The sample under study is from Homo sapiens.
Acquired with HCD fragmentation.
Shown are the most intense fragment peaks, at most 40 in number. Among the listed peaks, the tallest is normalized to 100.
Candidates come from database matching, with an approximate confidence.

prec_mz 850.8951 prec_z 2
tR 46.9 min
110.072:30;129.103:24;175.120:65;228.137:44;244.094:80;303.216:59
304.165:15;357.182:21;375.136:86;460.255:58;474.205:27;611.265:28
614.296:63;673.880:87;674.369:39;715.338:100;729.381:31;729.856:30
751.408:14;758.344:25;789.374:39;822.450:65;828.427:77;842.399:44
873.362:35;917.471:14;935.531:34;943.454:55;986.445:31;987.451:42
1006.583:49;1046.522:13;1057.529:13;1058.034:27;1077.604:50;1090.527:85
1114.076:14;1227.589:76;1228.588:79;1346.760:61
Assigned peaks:
- 110.072: immonium H
- 175.120: y1
- 244.094: b2
- 304.165: y2
- 375.136: b3
- 474.205: b4
- 611.265: b5
- 614.296: y10(2+)
- 715.338: y6
- 828.427: y7
- 873.362: b7
- 943.454: y8
- 986.445: b8
- 1090.527: y9
- 1227.589: y10
- 1228.588: y10 iso1
Possible identities:
1. NEMVHFDLPGQEER: 0.99
Mods: none | Chemical formula: C72H109N21O25S | Precursor mass error: +7.8 ppm | Explained intensity: 51% | Bond coverage: 9 of 13 | Protein's organism: Homo sapiens | Precursor neutral mass: 1699.776 Da | Residues whose order the peaks leave open: N1-E2, P9-E12